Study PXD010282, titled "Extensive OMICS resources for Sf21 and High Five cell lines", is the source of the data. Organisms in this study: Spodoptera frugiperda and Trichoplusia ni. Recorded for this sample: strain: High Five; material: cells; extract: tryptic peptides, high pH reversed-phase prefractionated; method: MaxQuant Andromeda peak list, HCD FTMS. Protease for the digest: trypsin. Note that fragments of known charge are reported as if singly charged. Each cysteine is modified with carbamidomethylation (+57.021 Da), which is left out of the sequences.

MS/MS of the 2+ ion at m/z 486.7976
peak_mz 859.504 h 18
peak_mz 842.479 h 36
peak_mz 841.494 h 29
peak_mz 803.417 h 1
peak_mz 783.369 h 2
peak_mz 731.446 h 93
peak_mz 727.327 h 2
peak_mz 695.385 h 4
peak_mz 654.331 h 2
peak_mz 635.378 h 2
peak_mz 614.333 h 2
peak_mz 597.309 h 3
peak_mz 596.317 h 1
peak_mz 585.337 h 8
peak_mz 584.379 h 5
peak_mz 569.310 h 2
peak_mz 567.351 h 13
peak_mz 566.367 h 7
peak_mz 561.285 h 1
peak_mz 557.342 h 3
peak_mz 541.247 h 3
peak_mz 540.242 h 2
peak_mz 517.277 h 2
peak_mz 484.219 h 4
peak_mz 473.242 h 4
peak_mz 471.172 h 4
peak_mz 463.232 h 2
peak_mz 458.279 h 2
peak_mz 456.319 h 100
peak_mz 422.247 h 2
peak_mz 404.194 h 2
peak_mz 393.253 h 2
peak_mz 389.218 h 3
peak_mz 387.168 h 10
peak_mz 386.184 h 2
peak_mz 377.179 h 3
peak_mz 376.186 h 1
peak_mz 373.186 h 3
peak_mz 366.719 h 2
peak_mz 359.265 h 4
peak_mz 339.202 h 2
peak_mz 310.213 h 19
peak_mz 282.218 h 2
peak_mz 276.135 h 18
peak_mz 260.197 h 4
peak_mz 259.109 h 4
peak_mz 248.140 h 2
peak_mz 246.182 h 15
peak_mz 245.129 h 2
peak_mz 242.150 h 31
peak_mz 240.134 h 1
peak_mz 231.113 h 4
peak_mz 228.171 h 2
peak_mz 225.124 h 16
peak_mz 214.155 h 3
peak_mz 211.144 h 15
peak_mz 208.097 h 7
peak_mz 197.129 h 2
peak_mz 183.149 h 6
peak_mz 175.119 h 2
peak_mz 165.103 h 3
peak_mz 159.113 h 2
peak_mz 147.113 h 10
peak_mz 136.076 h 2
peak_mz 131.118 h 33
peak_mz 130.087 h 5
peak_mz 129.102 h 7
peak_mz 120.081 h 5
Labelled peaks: {"y1 +K": 147.113, "y2 +V": 246.182, "y3 +L": 359.265, "y4 +P": 456.319, "y5 +Q": 584.379, "y6 +F": 731.446, "y7 +Q": 859.504, "b2 +LQ": 242.150, "b3 +F": 389.218, "b4 +Q": 517.277, "b5 +P": 614.333, "y1-H2O": 129.102, "y1-NH3": 130.087, "y2-H2O": 228.171, "y5-NH3": 567.351, "y7-NH3": 842.479, "b2-NH3": 225.124, "b5-H2O": 596.317, "b5-NH3": 597.309, "a2": 214.155, "int(PL-CO)": 183.149, "int(PL)": 211.144, "int(QF-CO)": 248.140, "int(QF)": 276.135, "int(PLV)": 310.213, "int(QPL)": 339.202, "int(FQP)": 373.186, "int(QFQ)": 404.194, "immonium F": 120.081}
Rank 1: LQFQPLVK, 0.99
Mods: none | Molecular formula: C47H77N11O11 | Error: +0.3 ppm | Intensity explained: 72% | Organism: Trichoplusia ni | Observed mass: 971.581 Da